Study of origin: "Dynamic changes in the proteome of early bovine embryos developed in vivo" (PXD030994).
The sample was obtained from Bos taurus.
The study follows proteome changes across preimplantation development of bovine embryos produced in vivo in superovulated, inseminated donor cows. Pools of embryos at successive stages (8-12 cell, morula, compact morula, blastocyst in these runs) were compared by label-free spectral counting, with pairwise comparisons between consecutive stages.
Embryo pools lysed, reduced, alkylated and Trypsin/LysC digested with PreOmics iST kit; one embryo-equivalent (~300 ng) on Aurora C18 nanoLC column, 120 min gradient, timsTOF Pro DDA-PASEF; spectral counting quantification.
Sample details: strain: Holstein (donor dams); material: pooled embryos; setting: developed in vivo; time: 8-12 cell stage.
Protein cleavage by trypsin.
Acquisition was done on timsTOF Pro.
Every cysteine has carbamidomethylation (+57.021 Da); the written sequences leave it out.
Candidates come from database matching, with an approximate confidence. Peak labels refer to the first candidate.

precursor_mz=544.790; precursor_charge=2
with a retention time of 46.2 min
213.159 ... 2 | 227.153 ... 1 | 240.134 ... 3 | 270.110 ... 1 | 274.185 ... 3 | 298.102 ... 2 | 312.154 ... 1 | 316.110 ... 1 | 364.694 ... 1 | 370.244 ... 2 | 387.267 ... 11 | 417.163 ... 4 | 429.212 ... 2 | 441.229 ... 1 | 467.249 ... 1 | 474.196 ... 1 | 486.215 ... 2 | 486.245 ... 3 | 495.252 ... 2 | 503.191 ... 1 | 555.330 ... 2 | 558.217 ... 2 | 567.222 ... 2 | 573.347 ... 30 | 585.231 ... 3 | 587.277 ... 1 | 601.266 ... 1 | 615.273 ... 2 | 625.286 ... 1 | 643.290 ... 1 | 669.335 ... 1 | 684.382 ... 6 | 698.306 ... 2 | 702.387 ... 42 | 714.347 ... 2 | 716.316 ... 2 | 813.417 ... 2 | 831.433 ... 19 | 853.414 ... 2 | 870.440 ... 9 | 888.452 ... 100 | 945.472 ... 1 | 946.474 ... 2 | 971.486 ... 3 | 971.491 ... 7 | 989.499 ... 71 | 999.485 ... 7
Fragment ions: y2 +VR (274.19), y3 +L (387.27), y4 +W (573.35), y5 +E (702.39), y6 +E (831.43), y7 +G (888.45), y8 +T (989.50), y8++ (495.25), y3-NH3 (370.24), y5-H2O (684.38), y6-H2O (813.42), y7-H2O (870.44), y8-H2O (971.49), y8-H2O++ (486.25), b3-H2O (240.13), int LV (213.16), int GEE-H2O (298.10), int GEE (316.11), int EWL (429.21)
Best candidate: VTGEEWLVR, almost certain
PTMs: none | Elemental formula: C49H77N13O15 | Monoisotopic mass: 1087.5662 Da | Bonds covered: 7 of 8 | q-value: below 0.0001 | Protein: Major vault protein (MVP, Q3SYU9) | Location: 191-199 | Measured neutral mass: 1087.565 Da